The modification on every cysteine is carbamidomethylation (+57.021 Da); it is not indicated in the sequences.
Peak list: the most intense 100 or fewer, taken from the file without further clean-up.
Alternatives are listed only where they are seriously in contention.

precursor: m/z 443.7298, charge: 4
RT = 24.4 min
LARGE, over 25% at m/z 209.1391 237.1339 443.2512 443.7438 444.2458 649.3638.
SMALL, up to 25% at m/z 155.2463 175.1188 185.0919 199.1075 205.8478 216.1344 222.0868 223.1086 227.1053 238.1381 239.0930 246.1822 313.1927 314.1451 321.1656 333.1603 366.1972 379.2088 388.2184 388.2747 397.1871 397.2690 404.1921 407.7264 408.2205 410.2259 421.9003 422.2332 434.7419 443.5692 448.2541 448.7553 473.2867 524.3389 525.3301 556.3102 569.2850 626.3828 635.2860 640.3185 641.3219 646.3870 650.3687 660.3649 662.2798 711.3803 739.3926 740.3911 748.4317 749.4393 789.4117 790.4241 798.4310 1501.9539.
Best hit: SKPSSQFDPNKPAPSGK
Assignment confidence: probable
Modifications: none; Chemical formula: C77H122N22O26; Monoisotopic mass: 1770.8901 Da; Precursor error: +0.0 ppm; Explained intensity: 8%; Neutral mass: 1770.890 Da; Residues whose order the peaks leave open: S1-K2, P3-D8, P9-K11, P12-A13, P14-K17
Fragment matches:
y4	388.2184
y6	556.3102
y9²⁺	448.2541
b2	216.1344
b2-NH3	199.1075
y9²⁺ 13C	448.7553
Further peaks fit a co-eluting peptide: HVFGQAVK [z=2] - b2 237.1339, y2 246.1822, b5 569.2850, b6 640.3185, y6 649.3638, b7 739.3926, y7 748.4317

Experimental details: Sample species: Cricetulus griseus. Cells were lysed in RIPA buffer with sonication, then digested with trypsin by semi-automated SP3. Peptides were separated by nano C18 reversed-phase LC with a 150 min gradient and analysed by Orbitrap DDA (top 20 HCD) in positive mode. Conditions of this sample: strain: CHO-K1 (monoclonal antibody producing); material: cells; medium: SFM-II; treatment: temperature shift to 31 °C. Protein cleavage by trypsin. The instrument was Orbitrap Eclipse, and the fragmentation method was HCD.